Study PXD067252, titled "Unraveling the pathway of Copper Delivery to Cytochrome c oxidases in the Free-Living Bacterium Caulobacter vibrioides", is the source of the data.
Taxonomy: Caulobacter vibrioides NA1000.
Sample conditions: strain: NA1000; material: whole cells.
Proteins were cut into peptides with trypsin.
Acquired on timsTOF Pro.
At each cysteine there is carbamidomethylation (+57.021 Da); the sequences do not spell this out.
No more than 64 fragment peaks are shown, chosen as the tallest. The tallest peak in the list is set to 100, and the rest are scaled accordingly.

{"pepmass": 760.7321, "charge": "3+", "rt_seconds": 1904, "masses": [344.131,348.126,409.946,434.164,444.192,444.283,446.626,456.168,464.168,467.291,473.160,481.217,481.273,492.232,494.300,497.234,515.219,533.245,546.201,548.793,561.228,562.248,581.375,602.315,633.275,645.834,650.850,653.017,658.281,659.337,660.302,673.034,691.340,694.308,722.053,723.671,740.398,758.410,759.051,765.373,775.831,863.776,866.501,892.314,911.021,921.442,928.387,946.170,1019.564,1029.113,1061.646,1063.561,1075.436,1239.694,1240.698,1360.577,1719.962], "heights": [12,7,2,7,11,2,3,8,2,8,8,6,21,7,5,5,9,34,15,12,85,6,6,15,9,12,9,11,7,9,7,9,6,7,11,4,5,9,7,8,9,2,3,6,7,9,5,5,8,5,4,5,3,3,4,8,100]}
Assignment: AEM[Oxidation]NVPPSAKPGLTIVGAGPETK
Match confidence: probable, 90%
Runners-up: none in contention
Molecular formula: C99H166N26O33S
Theoretical neutral mass: 2279.1831 Da
Precursor error: -3.8 ppm
Backbone bonds with an ion: 7 of 22
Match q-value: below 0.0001
Protein match: Valine--tRNA ligase (valS, Q9A8N3)
Residues: 768-790
Precursor neutral mass: 2279.174 Da
Stretches of unproven order: A1-M3, N4-V5, P7-K10, P11-I15, A18-K23
Peak identities: y18 at 1719.962 | b5 at 561.228 | y6 at 602.315 | b13-H2O^2 at 645.834 | y7 at 659.337 | y8 at 758.410 | b6 at 658.281 | b3 at 348.126 | b7-CH4SO at 691.340 | b5-CH4SO at 497.234 | y8-H2O at 740.398 | y13 iso1 at 1240.698 | y13 at 1239.694